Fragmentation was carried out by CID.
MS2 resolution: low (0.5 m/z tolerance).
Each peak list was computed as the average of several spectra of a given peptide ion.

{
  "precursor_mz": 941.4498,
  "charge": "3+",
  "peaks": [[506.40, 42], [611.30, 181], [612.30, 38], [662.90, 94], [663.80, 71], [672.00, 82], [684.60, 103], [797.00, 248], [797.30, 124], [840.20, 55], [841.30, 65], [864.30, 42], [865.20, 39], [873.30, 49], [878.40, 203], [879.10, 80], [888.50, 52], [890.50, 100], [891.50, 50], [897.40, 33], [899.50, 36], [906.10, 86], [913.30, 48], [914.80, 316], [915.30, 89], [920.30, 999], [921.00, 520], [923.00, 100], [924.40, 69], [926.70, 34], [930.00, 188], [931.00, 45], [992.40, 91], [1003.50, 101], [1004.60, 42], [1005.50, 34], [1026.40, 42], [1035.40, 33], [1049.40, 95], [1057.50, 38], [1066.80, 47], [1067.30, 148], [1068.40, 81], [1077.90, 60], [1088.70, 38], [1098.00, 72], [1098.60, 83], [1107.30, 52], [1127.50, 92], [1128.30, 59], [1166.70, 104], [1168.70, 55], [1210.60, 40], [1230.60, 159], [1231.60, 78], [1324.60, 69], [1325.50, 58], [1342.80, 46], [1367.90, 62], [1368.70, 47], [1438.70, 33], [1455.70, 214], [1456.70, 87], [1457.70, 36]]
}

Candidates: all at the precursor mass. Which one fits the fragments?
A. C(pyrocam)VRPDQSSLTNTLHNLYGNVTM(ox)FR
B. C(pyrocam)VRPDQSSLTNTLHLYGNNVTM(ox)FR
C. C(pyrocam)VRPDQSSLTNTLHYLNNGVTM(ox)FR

C, which is C(pyrocam)VRPDQSSLTNTLHYLNNGVTM(ox)FR. b and y ions matched in the spectrum: 16 for A, 14 for B and 18 for C.

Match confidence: 99%
Peak annotations: 1230.60 y10 | 684.60 y11^2 +H | 611.30 b5 | 913.30 b8 +QSS | 1026.40 b9 +L | 1127.50 b10 +T | 672.00 b12^2 +NT | 1455.70 b13 +L | 797.00 b14^2 +H | 878.40 b15^2 +Y | 992.40 b17^2 +LN | 662.90 b12-H2O^2 | 1438.70 b13-NH3 | 1049.40 b18^2 or y9-H2O | 612.30 b5 iso1 | 1128.30 b10 iso1 | 1231.60 y10 iso1 | 1456.70 b13 iso1